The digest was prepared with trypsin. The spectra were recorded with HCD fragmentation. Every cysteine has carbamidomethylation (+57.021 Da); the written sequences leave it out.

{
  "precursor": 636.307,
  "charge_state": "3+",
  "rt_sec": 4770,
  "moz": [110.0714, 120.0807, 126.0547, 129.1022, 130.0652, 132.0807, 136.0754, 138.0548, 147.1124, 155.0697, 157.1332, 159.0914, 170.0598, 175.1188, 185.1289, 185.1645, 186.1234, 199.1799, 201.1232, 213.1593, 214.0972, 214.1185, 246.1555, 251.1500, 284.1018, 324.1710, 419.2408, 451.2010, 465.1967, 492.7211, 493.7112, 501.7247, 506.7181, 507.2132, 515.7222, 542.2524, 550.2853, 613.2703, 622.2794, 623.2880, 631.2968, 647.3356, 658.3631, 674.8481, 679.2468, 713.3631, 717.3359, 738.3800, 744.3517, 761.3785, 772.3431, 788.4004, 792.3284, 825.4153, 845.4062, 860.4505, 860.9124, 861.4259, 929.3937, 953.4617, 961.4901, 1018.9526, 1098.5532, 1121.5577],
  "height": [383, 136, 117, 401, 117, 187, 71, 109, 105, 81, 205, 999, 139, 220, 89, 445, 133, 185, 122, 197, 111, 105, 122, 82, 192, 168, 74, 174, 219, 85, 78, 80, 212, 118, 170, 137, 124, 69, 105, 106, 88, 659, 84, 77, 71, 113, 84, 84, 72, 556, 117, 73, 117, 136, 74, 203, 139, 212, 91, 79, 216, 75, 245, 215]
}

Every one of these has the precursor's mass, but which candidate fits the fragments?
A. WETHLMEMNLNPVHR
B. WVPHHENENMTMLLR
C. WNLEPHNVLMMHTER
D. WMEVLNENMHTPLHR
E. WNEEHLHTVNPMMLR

E = WNEEHLHTVNPMMLR.

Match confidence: confident
Peak annotations:
y1 175.1188
y3 419.2408
y4 550.2853
y5 647.3356
y5²⁺ 324.1710
y6 761.3785
y7 860.4505
y8 961.4901
y9 1098.5532
y11²⁺ 674.8481
y14²⁺ 860.9124
y6-NH3 744.3517
b2-NH3 284.1018
b5-NH3 679.2468
b6-NH3 792.3284
b7-NH3 929.3937
b7-NH3²⁺ 465.1967
b8-NH3²⁺ 515.7222
b10-NH3²⁺ 622.2794
internal VN-CO 186.1234
internal TV 201.1232
internal VN 214.1185
internal HL 251.1500
immonium H 110.0714
immonium W 159.0914